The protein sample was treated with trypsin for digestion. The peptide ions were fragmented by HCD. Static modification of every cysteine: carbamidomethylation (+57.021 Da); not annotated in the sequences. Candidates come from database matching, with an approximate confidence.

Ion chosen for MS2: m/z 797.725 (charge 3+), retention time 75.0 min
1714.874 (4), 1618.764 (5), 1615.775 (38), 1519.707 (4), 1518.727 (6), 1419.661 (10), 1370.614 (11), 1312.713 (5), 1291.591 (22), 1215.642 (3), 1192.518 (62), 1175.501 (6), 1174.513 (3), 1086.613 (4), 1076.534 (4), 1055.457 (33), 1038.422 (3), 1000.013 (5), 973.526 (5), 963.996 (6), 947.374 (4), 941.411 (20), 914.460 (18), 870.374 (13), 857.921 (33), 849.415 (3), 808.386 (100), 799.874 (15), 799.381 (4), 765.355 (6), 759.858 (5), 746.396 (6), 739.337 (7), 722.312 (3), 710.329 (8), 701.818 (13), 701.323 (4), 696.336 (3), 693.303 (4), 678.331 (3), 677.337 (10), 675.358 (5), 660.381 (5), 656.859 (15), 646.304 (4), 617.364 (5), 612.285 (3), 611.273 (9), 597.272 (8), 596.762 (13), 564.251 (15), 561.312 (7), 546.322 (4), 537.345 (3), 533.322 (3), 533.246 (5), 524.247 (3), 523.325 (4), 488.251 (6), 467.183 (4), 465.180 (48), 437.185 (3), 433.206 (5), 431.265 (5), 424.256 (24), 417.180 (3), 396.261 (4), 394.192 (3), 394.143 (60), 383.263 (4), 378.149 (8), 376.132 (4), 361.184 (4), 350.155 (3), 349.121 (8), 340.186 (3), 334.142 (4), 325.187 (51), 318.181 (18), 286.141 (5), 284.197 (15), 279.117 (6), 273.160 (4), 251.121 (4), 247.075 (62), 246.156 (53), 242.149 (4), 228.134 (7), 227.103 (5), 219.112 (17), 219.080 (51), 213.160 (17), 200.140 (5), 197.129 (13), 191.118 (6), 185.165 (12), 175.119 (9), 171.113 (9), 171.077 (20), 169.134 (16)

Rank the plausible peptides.
DMFAVLVPVQVHNAMQSYDAR
Match probability: 99%

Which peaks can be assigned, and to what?
mz,ion
175.12,y1
246.16,y2
361.18,y3
524.25,y4
611.27,y5
739.34,y6
870.37,y7
941.41,y8
1055.46,y9
1192.52,y10
596.76,y10^2
1291.59,y11
646.30,y11^2
1419.66,y12
710.33,y12^2
1518.73,y13
759.86,y13^2
1615.78,y14
808.39,y14^2
857.92,y15^2
914.46,y16^2
964.00,y17^2
247.08,b2
394.14,b3
465.18,b4
564.25,b5
677.34,b6
722.31,y6-17
1038.42,y9-17
1174.51,y10-18
1175.50,y10-17
701.32,y12-18^2
701.82,y12-17^2
799.38,y14-18^2
799.87,y14-17^2
849.42,y15-17^2
376.13,b3-18
219.08,a2
437.19,a4
169.13,int. VP-28
171.11,int. AV
185.17,int. VL-28
191.12,int. FA-28
197.13,int. VP
200.14,int. VQ-28
213.16,int. VL
219.11,int. FA
228.13,int. VQ
251.12,int. MF-28
279.12,int. MF
284.20,int. AVL
318.18,int. FAV
325.19,int. PVQ
350.16,int. MFA
383.26,int. AVLV
424.26,int. VPVQ
431.27,int. FAVL
561.31,int. PVQVH
675.36,int. PVQVHN

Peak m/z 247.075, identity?
Peak m/z 247.075 -> b2: the first 2 residues (DM), charge 1+.

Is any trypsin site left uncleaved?
None were missed.